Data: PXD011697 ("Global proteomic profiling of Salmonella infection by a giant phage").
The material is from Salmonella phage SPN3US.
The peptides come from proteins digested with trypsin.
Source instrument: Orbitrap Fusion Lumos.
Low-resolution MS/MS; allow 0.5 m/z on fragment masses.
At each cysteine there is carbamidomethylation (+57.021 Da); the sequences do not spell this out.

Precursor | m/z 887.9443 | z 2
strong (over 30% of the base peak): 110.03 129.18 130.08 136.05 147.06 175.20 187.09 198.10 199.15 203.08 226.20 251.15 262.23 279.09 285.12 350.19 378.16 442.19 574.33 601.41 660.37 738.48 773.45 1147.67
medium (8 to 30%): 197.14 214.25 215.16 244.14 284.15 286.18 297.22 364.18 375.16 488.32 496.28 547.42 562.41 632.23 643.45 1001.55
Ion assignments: y1 +K 147.06, y2 +D 262.23, y3 +L 375.16, y4 +L 488.32, y5 +L 601.41, y6 +H 738.48, y10 1147.67, y10²⁺ 574.33, y11²⁺ +D 632.23, b2 +MM(ox) 279.09, b3 +Y 442.19, y1-H2O 129.18, y2-H2O 244.14, a2 251.15, imm. H 110.03, imm. Y 136.05
Candidate: MM(ox)YADPQALHLLLDK
Confidence in the match: 0.75
Other candidates: M(ox)MYADPQALHLLLDK (0.25)
The doubt is over which residue is modified.
Neutral mass: 1773.874 Da